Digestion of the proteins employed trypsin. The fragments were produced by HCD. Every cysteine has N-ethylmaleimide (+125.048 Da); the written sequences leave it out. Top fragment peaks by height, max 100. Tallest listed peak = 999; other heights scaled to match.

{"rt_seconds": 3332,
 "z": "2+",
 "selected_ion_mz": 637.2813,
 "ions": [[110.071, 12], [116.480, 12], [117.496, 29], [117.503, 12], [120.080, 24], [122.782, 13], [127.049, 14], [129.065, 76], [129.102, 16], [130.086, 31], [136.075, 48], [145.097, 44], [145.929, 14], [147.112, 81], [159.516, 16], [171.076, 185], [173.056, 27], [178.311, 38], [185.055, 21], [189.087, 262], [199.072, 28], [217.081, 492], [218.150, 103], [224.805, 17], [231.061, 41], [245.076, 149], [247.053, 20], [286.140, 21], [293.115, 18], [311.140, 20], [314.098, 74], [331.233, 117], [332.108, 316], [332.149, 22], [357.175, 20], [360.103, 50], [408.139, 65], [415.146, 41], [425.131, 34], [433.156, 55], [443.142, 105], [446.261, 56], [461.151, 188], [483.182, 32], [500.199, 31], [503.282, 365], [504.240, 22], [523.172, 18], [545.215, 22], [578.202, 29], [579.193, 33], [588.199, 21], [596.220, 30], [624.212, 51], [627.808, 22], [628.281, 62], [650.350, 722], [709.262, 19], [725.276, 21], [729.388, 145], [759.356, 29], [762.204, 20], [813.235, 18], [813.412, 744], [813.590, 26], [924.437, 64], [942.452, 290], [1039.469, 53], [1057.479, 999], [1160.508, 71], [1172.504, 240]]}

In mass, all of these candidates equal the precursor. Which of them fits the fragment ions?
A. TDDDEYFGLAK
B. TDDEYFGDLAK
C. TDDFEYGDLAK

(B)
Per candidate, the matched b and y ions number 8 for A, 14 for B and 10 for C.

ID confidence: 99%
Explained peaks: F immonium = 120.080, y(1)-H2O = 129.102, y(1)-NH3 = 130.086, Y immonium = 136.075, y(1) = 147.112, int GD = 173.056, a(2) = 189.087, b(2)-H2O = 199.072, b(2) = 217.081, y(2) = 218.150, int DD = 231.061, int DE = 245.076, int GDL = 286.140, int EY = 293.115, int YF = 311.140, b(3)-H2O = 314.098, y(3) = 331.233, b(3) = 332.108, int GDLA = 357.175, int DDE = 360.103, int DEY = 408.139, a(4) = 433.156, b(4)-H2O = 443.142, y(4) = 446.261, b(4) = 461.151, y(5) = 503.282, a(5) = 596.220, b(5) = 624.212, p-H2O++ = 628.281, y(6) = 650.350, y(7) = 813.412, y(8)-H2O = 924.437, y(8) = 942.452, y(9)-H2O = 1039.469, y(9) = 1057.479, y(10) = 1172.504